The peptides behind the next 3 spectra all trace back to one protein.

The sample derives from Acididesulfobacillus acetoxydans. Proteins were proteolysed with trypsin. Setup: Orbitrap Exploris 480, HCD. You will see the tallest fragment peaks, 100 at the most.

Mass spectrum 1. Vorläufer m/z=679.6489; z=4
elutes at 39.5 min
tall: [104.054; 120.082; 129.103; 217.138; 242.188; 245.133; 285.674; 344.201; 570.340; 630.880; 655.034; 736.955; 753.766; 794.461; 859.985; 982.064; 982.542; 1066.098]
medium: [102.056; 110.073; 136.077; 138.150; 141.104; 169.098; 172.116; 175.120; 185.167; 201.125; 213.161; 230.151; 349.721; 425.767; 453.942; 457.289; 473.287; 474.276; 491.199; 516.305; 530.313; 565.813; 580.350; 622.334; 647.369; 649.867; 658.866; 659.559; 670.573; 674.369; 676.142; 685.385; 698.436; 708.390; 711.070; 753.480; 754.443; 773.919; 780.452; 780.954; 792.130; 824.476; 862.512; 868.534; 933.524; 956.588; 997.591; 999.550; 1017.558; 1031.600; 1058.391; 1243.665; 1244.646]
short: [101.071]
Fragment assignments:
mz,ion
217.138,a2
570.340,y6
1066.098,y20++
245.133,b2
285.674,y6++
104.054,immonium M
344.201,b3
794.461,y15++
630.880,y12++
655.034,y18+++
753.766,y21+++
736.955,y14++
982.064,y18++
859.985,y16++
120.082,immonium F
242.188,LK internal
1031.600,y10
868.534,y9
711.070,y20+++
516.305,y10++
824.476,y23+++
175.120,y1
473.287,y5
201.125,VT internal
1017.558,y19++
622.334,b11++
933.524,y17++
230.151,TK internal
185.167,LV-CO internal
169.098,PA internal
698.436,y7
457.289,b4
997.591,b9
1243.665,b11
753.480,b7
349.721,y7++
425.767,b8++
136.077,immonium Y
213.161,LV internal
580.350,y11++
453.942,y13+++
141.104,PA-CO internal
491.199,PFMD internal
Plausible peptides: {"MLVLKPAPFMDIVTKYGIKPGAVAR": "high, 99%"}

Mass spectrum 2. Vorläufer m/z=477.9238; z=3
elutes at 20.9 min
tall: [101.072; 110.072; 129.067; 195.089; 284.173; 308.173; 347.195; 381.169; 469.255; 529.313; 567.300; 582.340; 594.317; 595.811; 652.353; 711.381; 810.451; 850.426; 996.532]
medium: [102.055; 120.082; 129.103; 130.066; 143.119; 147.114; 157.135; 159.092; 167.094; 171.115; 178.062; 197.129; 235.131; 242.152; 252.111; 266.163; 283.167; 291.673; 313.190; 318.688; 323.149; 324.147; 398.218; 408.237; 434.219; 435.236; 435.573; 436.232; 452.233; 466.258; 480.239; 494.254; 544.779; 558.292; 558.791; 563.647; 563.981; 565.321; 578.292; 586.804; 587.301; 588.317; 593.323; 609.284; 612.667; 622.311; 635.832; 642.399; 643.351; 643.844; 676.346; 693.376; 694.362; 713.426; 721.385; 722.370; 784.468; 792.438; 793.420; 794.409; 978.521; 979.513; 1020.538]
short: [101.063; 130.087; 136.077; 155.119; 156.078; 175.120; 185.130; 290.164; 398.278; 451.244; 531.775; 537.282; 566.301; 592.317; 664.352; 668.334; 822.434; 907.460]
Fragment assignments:
mz,ion
101.072,a2
110.072,immonium H
996.532,y8
469.255,y4
195.089,GH internal
129.067,b2
652.353,y11++
582.340,y5
711.381,y6
595.811,y10++
810.451,y7
308.173,LGH internal
567.300,y9++
850.426,b8
284.173,y2
594.317,a6
381.169,GHW internal
693.376,y6-H2O
494.254,LGHW internal
398.218,y3
643.844,y11-NH3++
721.385,b7
452.233,y4-NH3
793.420,y7-NH3
694.362,y6-NH3
979.513,y8-NH3
102.055,immonium E
622.311,b6
159.092,immonium W
291.673,y5++
157.135,AL-CO internal
436.232,b5
324.147,HW internal
643.351,y11-H2O++
167.094,GH-CO internal
558.791,y9-NH3++
147.114,y1
266.163,y2-H2O
129.103,y1-H2O
323.149,ANH internal
242.152,b3
480.239,GHWV internal
435.573,y11+++ isotope
978.521,y8-H2O
435.236,y11+++
587.301,y10-NH3++
252.111,NH internal
558.292,y9-H2O++
586.804,y10-H2O++
235.131,y4++
408.237,a5
792.438,y7-H2O
822.434,a8
185.130,AL internal
130.087,y1-NH3
451.244,y4-H2O
Plausible peptides: {"GALGHWVEIANHK": "high, 99%"}
Probable second peptide in the scan: GLAALPGVTR [z=2] - b2 171.115, y1 175.120, b4 313.190, y5 529.313, y6 642.399, y8 784.468

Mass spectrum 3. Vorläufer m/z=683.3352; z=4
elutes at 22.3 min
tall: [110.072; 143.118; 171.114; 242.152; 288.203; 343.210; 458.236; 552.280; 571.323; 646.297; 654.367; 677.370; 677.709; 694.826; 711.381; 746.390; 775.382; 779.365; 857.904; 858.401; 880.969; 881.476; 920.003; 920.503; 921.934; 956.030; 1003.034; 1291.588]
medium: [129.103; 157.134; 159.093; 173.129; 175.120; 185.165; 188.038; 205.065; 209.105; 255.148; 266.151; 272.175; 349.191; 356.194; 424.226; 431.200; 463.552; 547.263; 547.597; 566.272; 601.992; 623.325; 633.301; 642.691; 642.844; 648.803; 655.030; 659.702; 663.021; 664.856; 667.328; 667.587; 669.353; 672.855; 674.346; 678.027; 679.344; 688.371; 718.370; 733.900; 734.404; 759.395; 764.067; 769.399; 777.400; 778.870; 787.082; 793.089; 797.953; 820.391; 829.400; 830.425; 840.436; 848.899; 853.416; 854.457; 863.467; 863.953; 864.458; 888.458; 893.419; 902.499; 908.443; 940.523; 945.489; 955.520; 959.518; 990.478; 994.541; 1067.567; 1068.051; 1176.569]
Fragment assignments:
mz,ion
775.382,y7
1291.588,b10
921.934,b17++
711.381,y7-CH4SO
646.297,b10++
858.401,b15++ isotope
458.236,y4
571.323,y5
694.826,b11++
343.210,y3
857.904,b15++
242.152,AGI internal
779.365,b13++ isotope
110.072,immonium H
778.870,b13++
893.419,b16++
175.120,y1
945.489,y9
272.175,y2
431.200,b10+++
623.325,b5
463.552,b11+++
266.151,PPA internal
848.899,b15-H2O++
853.416,b7
820.391,b23+++
888.458,y8
159.093,immonium W
829.400,b14++
1176.569,b9
990.478,b8
255.148,y2-NH3
Plausible peptides: {"TRIHDTEHWDPPATGAGIGM[Oxidation]IDAPR": "high, 99%"}

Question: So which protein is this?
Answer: Ferredoxin hydrogenase (DEACI_0833, A0A8S0WWC6).

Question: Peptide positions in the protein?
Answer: MLVLKPAPFMDIVTKYGIKPGAVAR (352-376), TRIHDTEHWDPPATGAGIGMIDAPR (407-431), GALGHWVEIANHK (432-444).

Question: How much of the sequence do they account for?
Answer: They cover 12% of the protein, 63 of its 519 residues.